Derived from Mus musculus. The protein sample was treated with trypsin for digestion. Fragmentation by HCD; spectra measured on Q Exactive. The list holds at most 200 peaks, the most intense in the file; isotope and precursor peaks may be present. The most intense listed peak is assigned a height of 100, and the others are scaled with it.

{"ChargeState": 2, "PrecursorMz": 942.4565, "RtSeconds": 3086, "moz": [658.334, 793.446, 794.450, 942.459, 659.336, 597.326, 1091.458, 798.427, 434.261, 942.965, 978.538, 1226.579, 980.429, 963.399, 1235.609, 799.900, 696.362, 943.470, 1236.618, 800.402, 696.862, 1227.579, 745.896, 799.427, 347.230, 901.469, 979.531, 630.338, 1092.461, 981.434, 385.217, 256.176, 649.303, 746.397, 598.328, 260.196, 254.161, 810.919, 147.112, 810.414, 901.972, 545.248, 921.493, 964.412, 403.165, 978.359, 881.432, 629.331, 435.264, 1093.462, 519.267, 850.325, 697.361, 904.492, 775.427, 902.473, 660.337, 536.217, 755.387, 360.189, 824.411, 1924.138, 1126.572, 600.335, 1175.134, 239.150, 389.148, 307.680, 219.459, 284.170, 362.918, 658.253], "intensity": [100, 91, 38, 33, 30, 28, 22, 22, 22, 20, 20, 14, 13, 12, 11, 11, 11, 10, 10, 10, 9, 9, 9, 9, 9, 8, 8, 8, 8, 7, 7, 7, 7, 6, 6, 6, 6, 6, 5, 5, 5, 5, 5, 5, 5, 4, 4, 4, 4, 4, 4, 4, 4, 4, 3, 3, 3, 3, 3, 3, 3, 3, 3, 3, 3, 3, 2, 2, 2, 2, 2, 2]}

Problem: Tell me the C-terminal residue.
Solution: Lysine, written K.

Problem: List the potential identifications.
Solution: IC(cam)EVRPC(triox)GQPVYSSLK
How sure: probable
Also possible: none

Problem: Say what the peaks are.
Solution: 147.112 (y1); 260.196 (y2); 347.230 (y3); 434.261 (y4); 597.326 (y5); 793.446 (y7); 921.493 (y8); 978.538 (y9); 1226.579 (y11); 403.165 (b3); 658.334 (b5); 755.387 (b6); 963.399 (b8); 1091.458 (b9); 775.427 (y7-H2O); 904.492 (y8-NH3); 630.338 (a5); 942.459 (precursor++); 254.161 (int. RP); 256.176 (int. VR); 360.189 (int. PVY); 385.217 (int. EVR); 389.148 (int. C(cam)EV); 545.248 (int. C(cam)EVR); 435.264 (y4 iso1); 598.328 (y5 iso1); 659.336 (b5 iso1); 660.337 (b5 iso2); 794.450 (y7 iso1); 942.965 (precursor++ iso1); 943.470 (precursor++ iso2); 1092.461 (b9 iso1); 1093.462 (b9 iso2); 1227.579 (y11 iso1)

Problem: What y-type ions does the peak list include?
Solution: y1, y2, y3, y4, y5, y7, y8, y9 and y11.

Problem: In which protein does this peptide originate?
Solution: CCN family member 1 (Ccn1, P18406), residues 264 to 279.

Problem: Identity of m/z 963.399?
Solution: You are looking at b8 at m/z 963.399, which corresponds to the first 8 residues (ICEVRPCG), charge 1+.